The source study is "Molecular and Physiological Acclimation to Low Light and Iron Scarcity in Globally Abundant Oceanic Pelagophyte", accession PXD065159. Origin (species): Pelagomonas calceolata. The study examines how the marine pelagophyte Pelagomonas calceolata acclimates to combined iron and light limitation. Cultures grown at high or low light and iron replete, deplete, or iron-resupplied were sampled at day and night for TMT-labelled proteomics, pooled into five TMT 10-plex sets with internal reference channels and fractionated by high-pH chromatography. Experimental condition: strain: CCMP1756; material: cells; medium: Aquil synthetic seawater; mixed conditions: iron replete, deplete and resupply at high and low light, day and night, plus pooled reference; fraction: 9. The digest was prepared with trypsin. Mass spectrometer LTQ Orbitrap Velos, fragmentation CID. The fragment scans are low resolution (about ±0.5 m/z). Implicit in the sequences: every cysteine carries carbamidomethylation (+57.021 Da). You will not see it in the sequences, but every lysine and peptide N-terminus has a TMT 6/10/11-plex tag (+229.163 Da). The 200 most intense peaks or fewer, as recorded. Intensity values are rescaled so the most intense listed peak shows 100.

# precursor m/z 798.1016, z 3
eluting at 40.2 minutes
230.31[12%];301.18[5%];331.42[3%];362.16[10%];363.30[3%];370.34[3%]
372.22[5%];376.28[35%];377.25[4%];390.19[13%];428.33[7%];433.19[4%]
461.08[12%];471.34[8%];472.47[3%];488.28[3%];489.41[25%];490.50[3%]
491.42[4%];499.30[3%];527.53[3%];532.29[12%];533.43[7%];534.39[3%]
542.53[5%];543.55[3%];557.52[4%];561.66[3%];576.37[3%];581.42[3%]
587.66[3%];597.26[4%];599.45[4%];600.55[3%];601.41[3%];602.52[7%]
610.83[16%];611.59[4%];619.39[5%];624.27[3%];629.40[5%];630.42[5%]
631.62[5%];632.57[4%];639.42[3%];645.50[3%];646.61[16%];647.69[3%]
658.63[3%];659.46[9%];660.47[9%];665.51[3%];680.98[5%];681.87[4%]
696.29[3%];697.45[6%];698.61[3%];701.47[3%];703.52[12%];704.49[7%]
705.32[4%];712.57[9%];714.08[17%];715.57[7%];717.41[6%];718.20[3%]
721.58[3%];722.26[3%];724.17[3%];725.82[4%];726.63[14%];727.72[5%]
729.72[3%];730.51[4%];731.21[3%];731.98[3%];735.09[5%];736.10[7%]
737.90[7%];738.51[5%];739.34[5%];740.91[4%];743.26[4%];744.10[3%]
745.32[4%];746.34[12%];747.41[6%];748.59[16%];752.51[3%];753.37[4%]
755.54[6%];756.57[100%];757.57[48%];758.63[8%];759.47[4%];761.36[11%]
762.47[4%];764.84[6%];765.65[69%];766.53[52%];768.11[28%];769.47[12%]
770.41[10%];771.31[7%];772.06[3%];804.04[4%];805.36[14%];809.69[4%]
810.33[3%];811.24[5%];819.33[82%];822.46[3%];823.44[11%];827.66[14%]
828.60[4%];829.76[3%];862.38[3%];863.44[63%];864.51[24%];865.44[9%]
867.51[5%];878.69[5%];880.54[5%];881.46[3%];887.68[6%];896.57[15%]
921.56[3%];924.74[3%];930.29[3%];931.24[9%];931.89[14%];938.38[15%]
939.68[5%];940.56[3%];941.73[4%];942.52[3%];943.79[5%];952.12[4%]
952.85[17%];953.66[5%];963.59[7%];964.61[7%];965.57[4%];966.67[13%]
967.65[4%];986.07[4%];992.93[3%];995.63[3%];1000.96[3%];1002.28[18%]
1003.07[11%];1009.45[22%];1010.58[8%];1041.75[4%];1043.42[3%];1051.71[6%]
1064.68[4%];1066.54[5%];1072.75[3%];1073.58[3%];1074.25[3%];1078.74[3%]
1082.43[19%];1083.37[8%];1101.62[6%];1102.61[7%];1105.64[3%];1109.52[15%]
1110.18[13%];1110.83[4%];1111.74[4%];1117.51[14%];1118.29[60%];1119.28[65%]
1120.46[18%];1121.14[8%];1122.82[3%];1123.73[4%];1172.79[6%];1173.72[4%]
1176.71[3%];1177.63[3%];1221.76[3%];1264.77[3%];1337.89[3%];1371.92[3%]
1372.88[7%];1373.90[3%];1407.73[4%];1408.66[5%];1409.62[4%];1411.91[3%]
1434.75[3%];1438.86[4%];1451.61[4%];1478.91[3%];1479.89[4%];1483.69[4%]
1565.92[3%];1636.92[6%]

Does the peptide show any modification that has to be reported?
No reportable modification.

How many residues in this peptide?
16 residues in total.

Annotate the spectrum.
376.28 -> y1 +K | 489.41 -> y2 +I | 602.52 -> y3 +I | 659.46 -> y4 +G | 756.57 -> y5 +P | 827.66 -> y6 +A | 941.73 -> y7 +N | 1101.62 -> y8 +C | 1172.79 -> y9 +A | 765.65 -> y10 2+ +K | 823.44 -> y11 2+ +D | 931.24 -> y13 2+ +SE | 966.67 -> y14 2+ +A | 1002.28 -> y15 2+ +A | 390.19 -> b1 +C | 532.29 -> b3 +AA | 619.39 -> b4 +S | 863.44 -> b6 +ED | 610.83 -> b7 2+ +K | 646.61 -> b8 2+ +A | 726.63 -> b9 2+ +C | 1636.92 -> b11 +NA | 819.33 -> b11 2+ | 952.85 -> b14 2+ +PGI | 1009.45 -> b15 2+ +I | 362.16 -> a1 | 377.25 -> y1 isotope | 490.50 -> y2 isotope | 757.57 -> y5 isotope | 828.60 -> y6 isotope | 864.51 -> b6 isotope | 1173.72 -> y9 isotope

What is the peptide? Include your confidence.
CAASEDKACNAPGIIK
Posterior probability: 0.99

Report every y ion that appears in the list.
y1, y2, y3, y4, y5, y6, y7, y8, y9, y10, y11, y13, y14 and y15.

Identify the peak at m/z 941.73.
It is y7 at m/z 941.73: the last 7 residues (NAPGIIK), charge 1+.

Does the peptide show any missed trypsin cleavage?
1 missed: after K7.